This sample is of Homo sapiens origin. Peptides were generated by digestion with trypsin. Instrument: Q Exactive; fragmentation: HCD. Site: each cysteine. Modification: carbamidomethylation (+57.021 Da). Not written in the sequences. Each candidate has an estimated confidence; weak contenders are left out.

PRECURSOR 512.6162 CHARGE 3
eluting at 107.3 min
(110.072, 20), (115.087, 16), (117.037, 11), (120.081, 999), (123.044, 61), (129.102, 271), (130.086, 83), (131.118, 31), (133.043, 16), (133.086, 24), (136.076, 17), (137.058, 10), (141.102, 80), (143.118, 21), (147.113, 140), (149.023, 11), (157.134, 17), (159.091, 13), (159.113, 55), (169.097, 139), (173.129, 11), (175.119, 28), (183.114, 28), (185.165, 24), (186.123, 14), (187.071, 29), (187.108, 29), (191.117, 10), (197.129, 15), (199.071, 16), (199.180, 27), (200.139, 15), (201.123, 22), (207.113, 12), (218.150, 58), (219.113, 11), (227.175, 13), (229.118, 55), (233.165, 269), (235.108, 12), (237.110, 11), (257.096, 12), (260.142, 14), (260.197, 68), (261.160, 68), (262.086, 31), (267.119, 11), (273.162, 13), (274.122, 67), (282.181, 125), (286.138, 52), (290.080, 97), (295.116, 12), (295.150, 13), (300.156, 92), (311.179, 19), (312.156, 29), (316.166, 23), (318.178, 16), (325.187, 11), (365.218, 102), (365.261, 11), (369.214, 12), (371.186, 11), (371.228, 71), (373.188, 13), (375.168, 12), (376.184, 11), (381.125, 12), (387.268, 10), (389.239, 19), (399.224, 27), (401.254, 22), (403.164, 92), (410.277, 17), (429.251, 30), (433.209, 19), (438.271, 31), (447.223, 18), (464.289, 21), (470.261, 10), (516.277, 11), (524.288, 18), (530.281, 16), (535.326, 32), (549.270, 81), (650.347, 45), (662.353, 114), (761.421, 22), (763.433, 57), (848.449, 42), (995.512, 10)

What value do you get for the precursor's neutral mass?
1534.827 Da, found by subtracting 1.00728 from the m/z and multiplying the difference by 3.

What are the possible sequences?
MKPALFSVLCEIK (confidence 0.99)

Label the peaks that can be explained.
120.081: F immonium
129.102: y1-H2O
130.086: y1-NH3
133.043: C(cam) immonium
147.113: y1
260.142: b2
260.197: y2
282.181: PAL internal
371.228: y3-H2O
373.188: VLC internal
389.239: y3
403.164: LCE internal
410.277: KPAL internal
429.251: PALF internal
516.277: PALFS internal
524.288: b5-NH3
549.270: y4
662.353: y5
761.421: y6
848.449: y7
995.512: y8

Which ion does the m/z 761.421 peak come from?
m/z 761.421 is due to y6, that is, the last 6 residues (VLCEIK), charge 1+.

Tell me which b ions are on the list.
b2.

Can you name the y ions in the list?
y1, y2, y3, y4, y5, y6, y7 and y8.